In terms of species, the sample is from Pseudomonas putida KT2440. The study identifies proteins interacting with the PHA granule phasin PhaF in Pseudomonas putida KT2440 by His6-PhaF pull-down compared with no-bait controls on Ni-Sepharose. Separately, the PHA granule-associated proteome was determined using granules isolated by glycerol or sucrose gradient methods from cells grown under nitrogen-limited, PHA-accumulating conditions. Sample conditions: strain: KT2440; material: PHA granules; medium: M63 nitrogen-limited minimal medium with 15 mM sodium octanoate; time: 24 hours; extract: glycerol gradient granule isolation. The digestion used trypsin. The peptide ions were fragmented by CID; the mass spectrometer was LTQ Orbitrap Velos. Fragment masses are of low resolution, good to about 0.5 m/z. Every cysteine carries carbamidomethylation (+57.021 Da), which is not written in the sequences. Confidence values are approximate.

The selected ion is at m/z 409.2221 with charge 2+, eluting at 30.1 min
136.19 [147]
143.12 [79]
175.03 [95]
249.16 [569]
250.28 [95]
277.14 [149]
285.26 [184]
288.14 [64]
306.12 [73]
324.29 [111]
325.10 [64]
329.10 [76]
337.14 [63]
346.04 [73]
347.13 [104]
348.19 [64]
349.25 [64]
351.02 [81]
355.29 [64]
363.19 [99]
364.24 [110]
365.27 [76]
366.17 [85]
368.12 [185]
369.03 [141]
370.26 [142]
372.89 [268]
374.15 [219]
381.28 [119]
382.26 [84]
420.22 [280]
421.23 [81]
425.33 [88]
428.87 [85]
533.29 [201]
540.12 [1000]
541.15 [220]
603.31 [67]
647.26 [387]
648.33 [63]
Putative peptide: GLNITKGD
Match confidence: highly likely
Next best: none in contention
Modified residues: none
Calculated mass: 816.4341 Da
Cleavages seen: 3 of 7
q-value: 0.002
Organism: Pseudomonas putida
Residues whose order the peaks leave open: G1-L2, T5-D8
Marked peaks:
136.19 [147] = ?
143.12 [79] = a2+
175.03 [95] = ?
249.16 [569] = ?
250.28 [95] = ?
277.14 [149] = ?
285.26 [184] = b3+
288.14 [64] = ?
306.12 [73] = ?
324.29 [111] = y6++
325.10 [64] = ?
329.10 [76] = ?
337.14 [63] = ?
346.04 [73] = ?
347.13 [104] = ?
348.19 [64] = ?
349.25 [64] = ?
351.02 [81] = ?
355.29 [64] = ?
363.19 [99] = ?
364.24 [110] = ?
365.27 [76] = ?
366.17 [85] = ?
368.12 [185] = ?
369.03 [141] = ?
370.26 [142] = ?
372.89 [268] = ?
374.15 [219] = ?
381.28 [119] = ?
382.26 [84] = ?
420.22 [280] = y4+
421.23 [81] = y4+ iso1
425.33 [88] = ?
428.87 [85] = ?
533.29 [201] = y5+
540.12 [1000] = ?
541.15 [220] = ?
603.31 [67] = ?
647.26 [387] = y6+
648.33 [63] = y6+ iso1